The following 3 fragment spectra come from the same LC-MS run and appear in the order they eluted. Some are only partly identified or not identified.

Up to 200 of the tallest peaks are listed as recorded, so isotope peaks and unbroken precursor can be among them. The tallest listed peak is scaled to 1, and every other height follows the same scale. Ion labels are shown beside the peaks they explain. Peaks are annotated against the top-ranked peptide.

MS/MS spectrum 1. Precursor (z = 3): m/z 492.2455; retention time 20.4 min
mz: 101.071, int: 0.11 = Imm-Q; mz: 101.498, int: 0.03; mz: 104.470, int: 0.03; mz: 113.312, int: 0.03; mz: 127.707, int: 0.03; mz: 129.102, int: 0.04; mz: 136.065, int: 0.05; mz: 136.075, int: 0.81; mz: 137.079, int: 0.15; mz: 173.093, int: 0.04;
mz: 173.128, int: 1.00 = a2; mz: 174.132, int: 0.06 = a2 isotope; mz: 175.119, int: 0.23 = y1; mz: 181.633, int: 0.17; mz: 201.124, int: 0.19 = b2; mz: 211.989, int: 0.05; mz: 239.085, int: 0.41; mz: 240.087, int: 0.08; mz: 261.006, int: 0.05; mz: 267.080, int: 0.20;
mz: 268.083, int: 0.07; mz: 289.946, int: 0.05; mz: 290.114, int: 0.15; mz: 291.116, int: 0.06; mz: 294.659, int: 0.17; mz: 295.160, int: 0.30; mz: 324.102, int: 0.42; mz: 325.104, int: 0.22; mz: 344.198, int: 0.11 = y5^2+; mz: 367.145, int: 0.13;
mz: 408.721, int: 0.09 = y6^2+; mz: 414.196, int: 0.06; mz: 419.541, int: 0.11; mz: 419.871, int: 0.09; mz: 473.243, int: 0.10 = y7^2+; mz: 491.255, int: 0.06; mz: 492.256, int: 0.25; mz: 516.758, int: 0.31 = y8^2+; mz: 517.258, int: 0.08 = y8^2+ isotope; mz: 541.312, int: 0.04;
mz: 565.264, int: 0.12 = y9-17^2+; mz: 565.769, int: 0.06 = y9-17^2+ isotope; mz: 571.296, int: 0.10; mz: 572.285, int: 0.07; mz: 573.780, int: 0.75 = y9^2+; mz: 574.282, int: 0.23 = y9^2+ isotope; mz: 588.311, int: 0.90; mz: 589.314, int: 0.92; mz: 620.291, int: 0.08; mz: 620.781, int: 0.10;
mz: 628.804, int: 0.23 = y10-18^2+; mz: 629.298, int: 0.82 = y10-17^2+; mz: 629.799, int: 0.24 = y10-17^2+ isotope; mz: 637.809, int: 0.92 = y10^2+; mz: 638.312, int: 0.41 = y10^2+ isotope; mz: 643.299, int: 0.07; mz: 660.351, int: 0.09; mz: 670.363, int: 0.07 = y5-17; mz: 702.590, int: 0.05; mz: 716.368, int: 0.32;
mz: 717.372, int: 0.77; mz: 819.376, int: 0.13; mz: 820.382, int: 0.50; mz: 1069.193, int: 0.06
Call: SLQNSEEEQVRR (prob. 99%)
Mods: none

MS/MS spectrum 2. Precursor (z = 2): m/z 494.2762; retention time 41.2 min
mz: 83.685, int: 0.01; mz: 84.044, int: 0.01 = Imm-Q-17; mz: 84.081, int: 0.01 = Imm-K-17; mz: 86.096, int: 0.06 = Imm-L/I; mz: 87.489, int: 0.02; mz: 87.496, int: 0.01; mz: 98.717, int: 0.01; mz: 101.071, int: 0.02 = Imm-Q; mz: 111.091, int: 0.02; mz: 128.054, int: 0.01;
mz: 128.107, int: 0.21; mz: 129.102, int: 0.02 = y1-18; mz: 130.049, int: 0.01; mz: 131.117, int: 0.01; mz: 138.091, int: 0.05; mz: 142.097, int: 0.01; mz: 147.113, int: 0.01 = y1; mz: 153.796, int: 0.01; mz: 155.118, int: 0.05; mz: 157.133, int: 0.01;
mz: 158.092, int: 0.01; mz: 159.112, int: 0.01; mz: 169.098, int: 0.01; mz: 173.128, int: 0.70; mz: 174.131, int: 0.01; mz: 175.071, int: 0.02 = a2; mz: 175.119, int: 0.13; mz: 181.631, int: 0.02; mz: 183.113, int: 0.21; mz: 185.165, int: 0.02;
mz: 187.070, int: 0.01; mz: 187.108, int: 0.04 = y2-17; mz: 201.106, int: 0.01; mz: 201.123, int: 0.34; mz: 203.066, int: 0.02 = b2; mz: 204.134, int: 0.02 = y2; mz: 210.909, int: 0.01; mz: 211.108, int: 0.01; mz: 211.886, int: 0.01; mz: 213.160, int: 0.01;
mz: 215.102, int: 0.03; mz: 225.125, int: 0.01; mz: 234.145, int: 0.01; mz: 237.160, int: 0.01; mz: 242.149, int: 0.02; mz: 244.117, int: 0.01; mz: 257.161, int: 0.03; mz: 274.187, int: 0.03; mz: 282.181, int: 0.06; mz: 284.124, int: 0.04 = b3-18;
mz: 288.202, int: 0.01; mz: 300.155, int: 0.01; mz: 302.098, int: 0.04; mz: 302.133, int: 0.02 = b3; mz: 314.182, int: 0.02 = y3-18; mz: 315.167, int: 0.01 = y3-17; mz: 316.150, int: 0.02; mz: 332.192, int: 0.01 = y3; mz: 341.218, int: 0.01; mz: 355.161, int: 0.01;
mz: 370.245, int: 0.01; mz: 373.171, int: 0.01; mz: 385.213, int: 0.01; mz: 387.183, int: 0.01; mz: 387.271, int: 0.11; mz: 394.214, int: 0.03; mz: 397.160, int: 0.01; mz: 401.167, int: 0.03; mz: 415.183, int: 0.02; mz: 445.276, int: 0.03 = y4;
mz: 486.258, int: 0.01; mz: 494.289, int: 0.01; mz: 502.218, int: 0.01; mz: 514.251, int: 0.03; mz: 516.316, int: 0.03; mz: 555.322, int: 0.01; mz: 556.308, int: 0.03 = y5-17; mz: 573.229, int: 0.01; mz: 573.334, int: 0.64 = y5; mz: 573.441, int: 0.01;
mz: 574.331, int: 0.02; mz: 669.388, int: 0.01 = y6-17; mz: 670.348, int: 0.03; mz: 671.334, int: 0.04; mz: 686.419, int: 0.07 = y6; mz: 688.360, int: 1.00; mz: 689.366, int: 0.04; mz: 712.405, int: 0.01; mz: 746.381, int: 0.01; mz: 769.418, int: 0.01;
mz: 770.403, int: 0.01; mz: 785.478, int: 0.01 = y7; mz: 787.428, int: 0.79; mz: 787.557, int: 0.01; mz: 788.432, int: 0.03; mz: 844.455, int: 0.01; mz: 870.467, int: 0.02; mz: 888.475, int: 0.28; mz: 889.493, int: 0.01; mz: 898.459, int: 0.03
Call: DSVLQIQGK (prob. 95%)
Mods: none

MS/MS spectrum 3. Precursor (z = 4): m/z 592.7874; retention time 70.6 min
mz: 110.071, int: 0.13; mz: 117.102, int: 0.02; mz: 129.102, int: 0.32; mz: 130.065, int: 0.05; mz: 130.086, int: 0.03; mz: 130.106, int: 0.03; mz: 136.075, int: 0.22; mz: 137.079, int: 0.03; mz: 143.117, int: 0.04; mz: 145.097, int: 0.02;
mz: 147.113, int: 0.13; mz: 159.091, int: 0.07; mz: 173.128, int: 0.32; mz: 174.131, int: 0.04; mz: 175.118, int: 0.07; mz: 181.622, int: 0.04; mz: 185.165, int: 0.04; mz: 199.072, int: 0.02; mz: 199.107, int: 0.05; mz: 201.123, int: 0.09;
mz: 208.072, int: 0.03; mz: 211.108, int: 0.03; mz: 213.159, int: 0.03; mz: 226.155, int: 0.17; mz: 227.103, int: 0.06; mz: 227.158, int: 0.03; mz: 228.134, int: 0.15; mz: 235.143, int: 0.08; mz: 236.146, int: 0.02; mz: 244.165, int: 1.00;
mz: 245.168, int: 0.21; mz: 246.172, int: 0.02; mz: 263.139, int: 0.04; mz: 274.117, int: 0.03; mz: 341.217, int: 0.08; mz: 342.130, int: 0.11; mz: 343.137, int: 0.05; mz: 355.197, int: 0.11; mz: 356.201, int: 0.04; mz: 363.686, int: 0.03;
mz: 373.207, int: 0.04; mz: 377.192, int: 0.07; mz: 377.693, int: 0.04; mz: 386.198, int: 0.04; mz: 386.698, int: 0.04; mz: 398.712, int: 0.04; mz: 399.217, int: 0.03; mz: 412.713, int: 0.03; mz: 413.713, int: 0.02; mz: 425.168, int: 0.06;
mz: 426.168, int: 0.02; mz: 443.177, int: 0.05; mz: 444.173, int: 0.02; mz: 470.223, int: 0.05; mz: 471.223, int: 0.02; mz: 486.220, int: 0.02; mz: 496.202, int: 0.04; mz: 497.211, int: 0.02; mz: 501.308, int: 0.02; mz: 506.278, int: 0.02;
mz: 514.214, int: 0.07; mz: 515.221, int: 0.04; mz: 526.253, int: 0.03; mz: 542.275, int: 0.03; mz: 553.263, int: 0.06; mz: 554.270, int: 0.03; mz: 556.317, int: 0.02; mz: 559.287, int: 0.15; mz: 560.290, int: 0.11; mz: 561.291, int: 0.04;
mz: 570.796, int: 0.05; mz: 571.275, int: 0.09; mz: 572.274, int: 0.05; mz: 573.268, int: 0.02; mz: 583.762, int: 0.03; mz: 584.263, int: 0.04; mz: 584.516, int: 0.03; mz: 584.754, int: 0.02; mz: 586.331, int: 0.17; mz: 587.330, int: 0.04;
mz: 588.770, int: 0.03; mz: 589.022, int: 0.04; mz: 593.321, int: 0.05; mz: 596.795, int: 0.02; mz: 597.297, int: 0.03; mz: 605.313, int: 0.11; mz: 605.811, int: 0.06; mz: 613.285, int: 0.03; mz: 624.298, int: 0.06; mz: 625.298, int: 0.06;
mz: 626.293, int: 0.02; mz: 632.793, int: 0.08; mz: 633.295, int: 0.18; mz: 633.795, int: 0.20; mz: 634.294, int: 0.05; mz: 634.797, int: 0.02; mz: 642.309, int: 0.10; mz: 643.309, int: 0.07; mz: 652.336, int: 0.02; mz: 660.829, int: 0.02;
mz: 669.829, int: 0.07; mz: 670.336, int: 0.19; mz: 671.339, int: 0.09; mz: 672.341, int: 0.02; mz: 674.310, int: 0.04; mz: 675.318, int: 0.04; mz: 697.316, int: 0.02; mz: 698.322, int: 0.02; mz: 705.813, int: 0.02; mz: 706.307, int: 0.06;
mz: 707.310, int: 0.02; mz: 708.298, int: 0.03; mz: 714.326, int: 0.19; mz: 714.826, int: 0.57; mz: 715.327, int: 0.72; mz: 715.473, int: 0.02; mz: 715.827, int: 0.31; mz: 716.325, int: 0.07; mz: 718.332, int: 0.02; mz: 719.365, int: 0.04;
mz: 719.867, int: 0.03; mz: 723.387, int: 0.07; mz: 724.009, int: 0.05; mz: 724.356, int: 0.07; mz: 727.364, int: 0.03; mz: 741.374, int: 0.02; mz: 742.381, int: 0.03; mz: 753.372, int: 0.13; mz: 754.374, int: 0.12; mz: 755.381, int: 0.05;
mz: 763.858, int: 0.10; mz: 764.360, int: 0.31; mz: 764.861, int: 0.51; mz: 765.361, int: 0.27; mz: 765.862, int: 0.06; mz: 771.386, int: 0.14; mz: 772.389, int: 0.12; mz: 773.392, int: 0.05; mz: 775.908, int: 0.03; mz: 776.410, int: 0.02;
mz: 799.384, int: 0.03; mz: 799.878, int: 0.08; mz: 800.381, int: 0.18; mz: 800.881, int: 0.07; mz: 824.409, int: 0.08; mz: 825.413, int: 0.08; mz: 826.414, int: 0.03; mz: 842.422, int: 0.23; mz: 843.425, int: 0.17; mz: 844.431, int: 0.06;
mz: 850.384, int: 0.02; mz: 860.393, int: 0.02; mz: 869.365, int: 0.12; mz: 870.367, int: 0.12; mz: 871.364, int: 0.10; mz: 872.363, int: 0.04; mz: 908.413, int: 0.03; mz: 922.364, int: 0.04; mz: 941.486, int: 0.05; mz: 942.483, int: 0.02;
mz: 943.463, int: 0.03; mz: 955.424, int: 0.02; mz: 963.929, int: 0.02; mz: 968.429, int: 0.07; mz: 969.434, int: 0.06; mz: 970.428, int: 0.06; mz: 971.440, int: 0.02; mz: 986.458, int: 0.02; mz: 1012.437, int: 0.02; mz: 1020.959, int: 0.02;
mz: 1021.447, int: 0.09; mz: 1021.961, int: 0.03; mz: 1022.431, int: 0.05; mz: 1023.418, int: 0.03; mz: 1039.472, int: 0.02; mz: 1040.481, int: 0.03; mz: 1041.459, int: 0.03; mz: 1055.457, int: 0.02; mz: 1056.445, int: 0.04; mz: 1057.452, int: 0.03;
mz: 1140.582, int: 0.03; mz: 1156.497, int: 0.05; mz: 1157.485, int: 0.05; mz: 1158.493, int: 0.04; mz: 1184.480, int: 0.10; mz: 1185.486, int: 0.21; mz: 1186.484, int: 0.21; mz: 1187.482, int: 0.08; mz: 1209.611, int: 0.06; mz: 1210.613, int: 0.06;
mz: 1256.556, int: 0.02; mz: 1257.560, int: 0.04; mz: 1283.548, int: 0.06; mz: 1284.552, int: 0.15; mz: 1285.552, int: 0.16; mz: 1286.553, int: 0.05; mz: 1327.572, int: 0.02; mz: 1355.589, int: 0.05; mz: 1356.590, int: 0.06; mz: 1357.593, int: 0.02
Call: unknown

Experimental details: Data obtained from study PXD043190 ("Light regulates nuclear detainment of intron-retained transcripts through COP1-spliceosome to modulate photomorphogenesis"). The sample comes from Arabidopsis thaliana. Sample details: genotype: DCS3 overexpression (HA tag); treatment: immunoprecipitation bait DCS3 (HA tag). Protease for the digest: trypsin. MS instrument: Orbitrap Fusion | fragmentation: HCD.